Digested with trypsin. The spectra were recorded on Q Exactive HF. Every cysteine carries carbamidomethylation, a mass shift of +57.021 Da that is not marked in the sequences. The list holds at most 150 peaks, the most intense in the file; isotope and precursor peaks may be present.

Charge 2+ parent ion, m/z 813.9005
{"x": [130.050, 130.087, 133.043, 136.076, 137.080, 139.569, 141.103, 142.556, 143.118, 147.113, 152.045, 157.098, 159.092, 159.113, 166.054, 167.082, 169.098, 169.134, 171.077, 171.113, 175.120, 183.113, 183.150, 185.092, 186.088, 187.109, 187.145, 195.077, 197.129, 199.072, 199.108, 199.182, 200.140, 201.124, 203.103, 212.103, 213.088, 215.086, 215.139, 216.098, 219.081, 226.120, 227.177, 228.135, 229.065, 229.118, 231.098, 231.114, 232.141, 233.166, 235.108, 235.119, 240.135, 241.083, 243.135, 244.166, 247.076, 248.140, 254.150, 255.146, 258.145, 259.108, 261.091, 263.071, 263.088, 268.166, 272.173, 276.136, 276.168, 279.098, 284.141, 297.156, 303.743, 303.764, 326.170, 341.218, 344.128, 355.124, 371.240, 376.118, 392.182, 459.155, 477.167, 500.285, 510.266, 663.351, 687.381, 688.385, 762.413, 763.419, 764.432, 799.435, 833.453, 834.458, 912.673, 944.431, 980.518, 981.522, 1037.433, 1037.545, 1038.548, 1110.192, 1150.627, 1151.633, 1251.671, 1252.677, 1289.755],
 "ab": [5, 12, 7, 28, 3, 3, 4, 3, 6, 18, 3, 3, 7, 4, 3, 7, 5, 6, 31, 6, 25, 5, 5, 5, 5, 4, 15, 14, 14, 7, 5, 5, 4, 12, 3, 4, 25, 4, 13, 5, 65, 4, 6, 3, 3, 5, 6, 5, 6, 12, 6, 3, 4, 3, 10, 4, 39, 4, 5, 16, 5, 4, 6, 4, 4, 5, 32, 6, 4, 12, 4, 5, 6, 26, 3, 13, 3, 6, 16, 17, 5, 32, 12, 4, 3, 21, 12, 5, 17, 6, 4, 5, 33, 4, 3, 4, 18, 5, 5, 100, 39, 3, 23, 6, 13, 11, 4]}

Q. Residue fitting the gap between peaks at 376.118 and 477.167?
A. For a gap of 101.049, the match is threonine (T), with residue mass 101.048.

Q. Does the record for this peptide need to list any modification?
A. None.

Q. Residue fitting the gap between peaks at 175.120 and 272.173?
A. Difference 97.053, in line with proline (P) (residue mass 97.053).

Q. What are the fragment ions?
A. 175.120 -> y1+ +R | 272.173 -> y2+ +P | 371.240 -> y3+ +V | 500.285 -> y4+ +E | 663.351 -> y5+ +Y | 762.413 -> y6+ +V | 833.453 -> y7+ +A | 980.518 -> y8+ +F | 1037.545 -> y9+ +G | 1150.627 -> y10+ +I | 1251.671 -> y11+ +T | 247.076 -> b2+ +DM | 376.118 -> b3+ +E | 477.167 -> b4+ +T | 255.146 -> y2-NH3+ | 510.266 -> y9-H2O++ | 229.065 -> b2-H2O+ | 459.155 -> b4-H2O+ | 219.081 -> a2+ | 143.118 -> internal IG-CO | 169.134 -> internal VP-CO | 171.113 -> internal IG | 187.145 -> internal TI-CO | 197.129 -> internal VP | 201.124 -> internal EV-CO | 203.103 -> internal ET-CO | 213.088 -> internal ET-H2O | 215.139 -> internal TI | 229.118 -> internal EV | 231.098 -> internal ET | 261.091 -> internal ME | 276.136 -> internal GFA | 326.170 -> internal EVP | 392.182 -> internal VYE | 136.076 -> imm Y | 137.080 -> imm Y M+1 | 763.419 -> y6+ M+1 | 834.458 -> y7+ M+1 | 981.522 -> y8+ M+1 | 1038.548 -> y9+ M+1 | 1151.633 -> y10+ M+1 | 1252.677 -> y11+ M+1

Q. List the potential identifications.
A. DMETIGFAVYEVPR
Reliability: 99%

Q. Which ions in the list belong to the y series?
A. y1, y2, y3, y4, y5, y6, y7, y8, y9, y10 and y11.

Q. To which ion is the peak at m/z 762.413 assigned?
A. m/z 762.413 corresponds to y6+, i.e. the last 6 residues (VYEVPR), charge 1+.

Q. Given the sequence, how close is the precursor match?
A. The calculated m/z is 813.8952, so the error is +6.5 ppm.

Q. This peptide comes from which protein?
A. Calpain-1 catalytic subunit (CAPN1, A0A9L0T9Z7), residues 452 to 465.